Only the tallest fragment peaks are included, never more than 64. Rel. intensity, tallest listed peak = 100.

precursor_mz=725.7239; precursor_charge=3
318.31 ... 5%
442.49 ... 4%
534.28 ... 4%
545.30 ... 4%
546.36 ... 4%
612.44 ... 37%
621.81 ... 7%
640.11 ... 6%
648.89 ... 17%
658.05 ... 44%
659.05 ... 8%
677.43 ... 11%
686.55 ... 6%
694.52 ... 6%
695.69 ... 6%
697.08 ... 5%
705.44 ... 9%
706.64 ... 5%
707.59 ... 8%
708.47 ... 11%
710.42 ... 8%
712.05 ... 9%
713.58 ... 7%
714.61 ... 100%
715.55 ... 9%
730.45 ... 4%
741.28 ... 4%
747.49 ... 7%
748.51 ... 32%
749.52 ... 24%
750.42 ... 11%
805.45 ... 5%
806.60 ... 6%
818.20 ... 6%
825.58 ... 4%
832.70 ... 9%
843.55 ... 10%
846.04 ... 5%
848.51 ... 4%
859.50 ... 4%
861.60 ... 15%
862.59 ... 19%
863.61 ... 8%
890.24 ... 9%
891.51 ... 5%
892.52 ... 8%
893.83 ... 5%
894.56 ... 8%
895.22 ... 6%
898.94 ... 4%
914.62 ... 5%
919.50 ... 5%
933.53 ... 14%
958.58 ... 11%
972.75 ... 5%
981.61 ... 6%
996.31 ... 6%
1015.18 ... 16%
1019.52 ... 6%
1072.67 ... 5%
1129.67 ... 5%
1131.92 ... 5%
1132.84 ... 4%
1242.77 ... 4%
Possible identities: {"LTFTTLALPNGLADSDGVEIK": "very strong, 99%"}
Chemical formula: C97H159N23O33
Precursor error: +1.3 ppm
Explained intensity: 48%
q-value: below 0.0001
Order not fixed by the main ion series: L1-T5, P9-N10, S15-I20
Marked peaks: 747.49 [y7+], 862.59 [y8+], 933.53 [y9+], 658.05 [y13++], 714.61 [y14++], 806.60 [y16++], 677.43 [b6+], 748.51 [b7+], 861.60 [b8+], 1072.67 [b10+], 1129.67 [b11+], 1242.77 [b12+], 1015.18 [b20++], 705.44 [y14-H2O++], 843.55 [b8-H2O+], 958.58 [b9+ or b19++], 863.61 [y8+ iso1]

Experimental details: The study's record names Bathymodiolus thermophilus and Bathymodiolus azoricus. The sample: material: gill tissue. Proteolysis: trypsin. Fragment m/z values are accurate only to about 0.5.